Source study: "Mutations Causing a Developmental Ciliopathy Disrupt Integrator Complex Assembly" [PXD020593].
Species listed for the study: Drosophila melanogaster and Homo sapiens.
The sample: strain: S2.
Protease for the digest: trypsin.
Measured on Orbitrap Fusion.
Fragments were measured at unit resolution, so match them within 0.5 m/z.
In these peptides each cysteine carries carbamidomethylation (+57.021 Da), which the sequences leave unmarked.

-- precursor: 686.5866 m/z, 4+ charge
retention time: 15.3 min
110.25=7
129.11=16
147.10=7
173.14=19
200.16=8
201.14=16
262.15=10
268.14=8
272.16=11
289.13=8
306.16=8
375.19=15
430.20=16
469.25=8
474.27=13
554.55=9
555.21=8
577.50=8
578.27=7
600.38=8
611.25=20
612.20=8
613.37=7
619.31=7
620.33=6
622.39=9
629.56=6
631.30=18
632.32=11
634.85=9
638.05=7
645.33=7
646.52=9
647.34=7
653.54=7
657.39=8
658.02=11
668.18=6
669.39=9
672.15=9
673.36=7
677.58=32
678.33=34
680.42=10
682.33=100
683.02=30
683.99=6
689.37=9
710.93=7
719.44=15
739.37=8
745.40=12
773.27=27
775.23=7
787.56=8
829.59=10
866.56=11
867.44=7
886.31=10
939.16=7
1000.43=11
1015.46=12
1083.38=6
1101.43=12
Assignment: QEQRPWQESHAELEQQQHVISR
Probability: 0.99
Modified residues: none
Theoretical neutral mass: 2742.3222 Da
Mass error: -1.8 ppm
Intensity explained: 33%
Backbone bonds with an ion: 11 of 21
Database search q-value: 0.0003
Stretches of unproven order: Q1-E2, Q3-R4, P5-H10, L13-Q15, S21-R22
What each peak is: 262.15 y2; 306.16 y5 2+; 375.19 y3; 474.27 y4; 611.25 y5; 612.20 y5 M+1; 619.31 y10 2+; 622.39 b5-NH3; 680.42 b11-H2O 2+; 682.33 parent-H2O 4+; 689.37 b11 2+; 719.44 y12 2+; 739.37 y6; 829.59 y20 3+; 939.16 b15 2+; 1101.43 y18 2+